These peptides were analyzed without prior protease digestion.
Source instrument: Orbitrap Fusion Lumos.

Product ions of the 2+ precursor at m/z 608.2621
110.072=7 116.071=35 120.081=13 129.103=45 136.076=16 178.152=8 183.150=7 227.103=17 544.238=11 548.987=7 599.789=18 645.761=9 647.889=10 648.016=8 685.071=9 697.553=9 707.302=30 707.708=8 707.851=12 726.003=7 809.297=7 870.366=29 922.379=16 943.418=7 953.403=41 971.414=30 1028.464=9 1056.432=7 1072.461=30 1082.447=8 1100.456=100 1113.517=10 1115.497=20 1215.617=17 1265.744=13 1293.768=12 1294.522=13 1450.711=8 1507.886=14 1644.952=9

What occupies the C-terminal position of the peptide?
Proline [P].

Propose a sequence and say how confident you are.
REEEYYTEP (prob. 99%)

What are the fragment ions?
116.071 -> y1 | 136.076 -> immonium Y | 227.103 -> y2-H2O | 544.238 -> b4 | 707.302 -> b5 | 870.366 -> b6 | 943.418 -> a7 | 953.403 -> b7-H2O | 971.414 -> b7 | 1072.461 -> a8 | 1082.447 -> b8-H2O | 1100.456 -> b8

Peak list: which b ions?
b4, b5, b6, b7 and b8.